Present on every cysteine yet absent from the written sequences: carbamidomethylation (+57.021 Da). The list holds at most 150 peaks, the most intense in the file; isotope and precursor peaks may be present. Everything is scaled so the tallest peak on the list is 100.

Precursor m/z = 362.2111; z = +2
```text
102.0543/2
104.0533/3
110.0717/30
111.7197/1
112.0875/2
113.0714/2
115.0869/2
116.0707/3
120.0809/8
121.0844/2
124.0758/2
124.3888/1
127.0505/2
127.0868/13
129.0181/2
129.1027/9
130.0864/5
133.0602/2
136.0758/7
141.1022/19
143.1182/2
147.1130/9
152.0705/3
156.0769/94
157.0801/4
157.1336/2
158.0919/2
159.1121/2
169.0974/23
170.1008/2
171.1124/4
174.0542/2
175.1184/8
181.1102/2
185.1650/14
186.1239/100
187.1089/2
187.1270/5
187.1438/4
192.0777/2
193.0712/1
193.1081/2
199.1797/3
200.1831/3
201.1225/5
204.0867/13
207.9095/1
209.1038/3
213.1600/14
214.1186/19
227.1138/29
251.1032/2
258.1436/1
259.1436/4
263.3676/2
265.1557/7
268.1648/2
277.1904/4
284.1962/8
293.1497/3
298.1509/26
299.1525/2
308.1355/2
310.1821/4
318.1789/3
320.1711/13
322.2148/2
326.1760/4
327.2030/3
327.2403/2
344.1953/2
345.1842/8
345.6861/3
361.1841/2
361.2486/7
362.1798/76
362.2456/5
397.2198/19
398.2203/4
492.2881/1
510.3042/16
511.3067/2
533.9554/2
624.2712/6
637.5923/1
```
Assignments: 156.0769 [y1 +H], 227.1138 [y2 +A], 298.1509 [y3 +A], 397.2198 [y4 +V], 510.3042 [y5 +I], 214.1186 [b2 +NV], 327.2030 [b3 +I], 209.1038 [y2-18], 186.1239 [a2], 143.1182 [internal-VA-28], 171.1124 [internal-VA], 185.1650 [internal-VI-28], 213.1600 [internal-VI], 284.1962 [internal-IVA], 110.0717 [imm. H], 157.0801 [y1 M+1], 187.1270 [a2 M+1], 299.1525 [y3 M+1], 398.2203 [y4 M+1], 511.3067 [y5 M+1]
Candidate sequences:
1) NVIVAAH, highly likely, 95%
Molecular formula: C32H54N10O9 | Precursor error: +0.2 ppm | Bonds covered: 5 of 6 | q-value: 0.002 | Cleavage: one end was not made by the enzyme

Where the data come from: Protease for the digest: trypsin. The fragmentation method was HCD, and the measurements were made on Q Exactive HF.